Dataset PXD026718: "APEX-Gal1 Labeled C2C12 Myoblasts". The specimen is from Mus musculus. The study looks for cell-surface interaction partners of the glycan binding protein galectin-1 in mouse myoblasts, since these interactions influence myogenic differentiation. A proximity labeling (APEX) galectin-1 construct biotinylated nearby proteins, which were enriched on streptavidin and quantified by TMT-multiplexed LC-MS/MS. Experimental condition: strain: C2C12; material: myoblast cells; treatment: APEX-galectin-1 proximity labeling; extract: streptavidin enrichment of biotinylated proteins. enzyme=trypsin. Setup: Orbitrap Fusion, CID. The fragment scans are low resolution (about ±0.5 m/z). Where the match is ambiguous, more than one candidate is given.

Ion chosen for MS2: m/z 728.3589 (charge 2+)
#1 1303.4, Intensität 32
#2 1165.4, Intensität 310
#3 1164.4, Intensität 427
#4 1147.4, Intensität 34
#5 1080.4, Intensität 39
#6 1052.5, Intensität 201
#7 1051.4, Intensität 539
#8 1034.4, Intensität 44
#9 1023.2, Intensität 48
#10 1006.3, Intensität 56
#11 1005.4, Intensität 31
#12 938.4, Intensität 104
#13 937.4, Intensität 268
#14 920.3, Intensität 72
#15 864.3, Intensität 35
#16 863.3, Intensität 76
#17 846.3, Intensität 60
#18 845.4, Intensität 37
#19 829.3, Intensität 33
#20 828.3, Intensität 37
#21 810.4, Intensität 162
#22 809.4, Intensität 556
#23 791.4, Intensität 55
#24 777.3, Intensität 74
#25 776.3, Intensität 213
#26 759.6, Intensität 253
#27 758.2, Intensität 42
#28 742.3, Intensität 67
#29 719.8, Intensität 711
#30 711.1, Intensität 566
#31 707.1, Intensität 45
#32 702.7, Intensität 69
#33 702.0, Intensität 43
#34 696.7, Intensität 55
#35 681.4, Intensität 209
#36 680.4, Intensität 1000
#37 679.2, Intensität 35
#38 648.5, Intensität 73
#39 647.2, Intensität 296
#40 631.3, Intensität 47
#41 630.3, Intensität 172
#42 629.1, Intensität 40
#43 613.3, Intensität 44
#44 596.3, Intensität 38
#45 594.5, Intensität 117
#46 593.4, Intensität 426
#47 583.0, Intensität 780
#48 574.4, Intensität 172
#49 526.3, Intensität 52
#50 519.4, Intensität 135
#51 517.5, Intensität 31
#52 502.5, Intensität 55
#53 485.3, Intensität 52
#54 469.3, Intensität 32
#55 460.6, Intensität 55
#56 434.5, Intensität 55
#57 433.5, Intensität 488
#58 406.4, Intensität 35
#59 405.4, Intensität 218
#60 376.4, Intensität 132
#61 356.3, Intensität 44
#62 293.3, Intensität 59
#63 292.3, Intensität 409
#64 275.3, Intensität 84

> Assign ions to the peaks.
y1 +K(+229.16) at 376.4; y2 +G at 433.5; y3 +C(+57.02) at 593.4; y4 +S at 680.4; y5 +E at 809.4; y6 +Q at 937.4; y6^2 at 469.3; y7 +N at 1051.4; y7^2 at 526.3; y8 +L at 1164.4; y8^2 at 583.0; b2 +YQ at 292.3; b4 +LN at 519.4; b5 +Q at 647.2; b6 +E at 776.3; b7 +S at 863.3; b8 +C(+57.02) at 1023.2; b9 +G at 1080.4; y5-H2O at 791.4; b2-NH3 at 275.3; b5-NH3 at 630.3; b6-H2O at 758.2; b7-H2O at 845.4; b7-NH3 at 846.3; b8-H2O at 1005.4; b8-NH3 at 1006.3; y5^2 or b3 at 405.4; prec-H2O^2 at 719.8; y2 M+1 at 434.5; y3 M+1 at 594.5; b5-NH3 M+1 at 631.3; y4 M+1 at 681.4; b6 M+1 at 777.3; y5 M+1 at 810.4; b7 M+1 at 864.3; y6 M+1 at 938.4; y7 M+1 at 1052.5; y8 M+1 at 1165.4

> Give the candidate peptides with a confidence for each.
YQLNQESC(+57.02)GK(+229.16)
Posterior probability: 0.99

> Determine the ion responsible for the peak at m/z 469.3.
The signal at m/z 469.3 corresponds to y6^2, namely the last 6 residues (QESCGK), charge 2+.